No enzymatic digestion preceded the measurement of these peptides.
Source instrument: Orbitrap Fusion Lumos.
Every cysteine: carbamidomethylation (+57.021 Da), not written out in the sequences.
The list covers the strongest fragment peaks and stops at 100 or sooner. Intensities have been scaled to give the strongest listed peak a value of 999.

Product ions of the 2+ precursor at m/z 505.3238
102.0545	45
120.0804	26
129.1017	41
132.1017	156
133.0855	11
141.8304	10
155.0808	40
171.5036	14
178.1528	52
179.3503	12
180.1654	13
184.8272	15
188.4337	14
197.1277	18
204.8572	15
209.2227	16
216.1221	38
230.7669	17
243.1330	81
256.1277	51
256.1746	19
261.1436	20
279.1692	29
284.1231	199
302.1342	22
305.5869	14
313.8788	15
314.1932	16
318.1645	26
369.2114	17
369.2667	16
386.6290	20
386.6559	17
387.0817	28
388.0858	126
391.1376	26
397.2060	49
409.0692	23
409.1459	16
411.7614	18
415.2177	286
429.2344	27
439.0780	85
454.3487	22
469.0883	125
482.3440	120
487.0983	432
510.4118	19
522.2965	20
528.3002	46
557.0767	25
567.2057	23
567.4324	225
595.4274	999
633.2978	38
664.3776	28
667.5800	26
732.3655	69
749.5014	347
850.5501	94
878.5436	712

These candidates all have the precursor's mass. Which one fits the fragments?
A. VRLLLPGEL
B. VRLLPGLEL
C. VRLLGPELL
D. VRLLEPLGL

It is A, VRLLLPGEL.

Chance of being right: 99%
Ion assignments: 595.4274 b5; 878.5436 b8; 749.5014 b7; 415.2177 y4; 567.4324 a5; 284.1231 internal PGE; 132.1017 y1; 482.3440 b4; 850.5501 a8; 243.1330 y2-H2O; 397.2060 y4-H2O; 528.3002 y5; 102.0545 E immonium; 155.0808 internal PG; 318.1645 y3; 454.3487 a4; 261.1436 y2; 256.1746 b2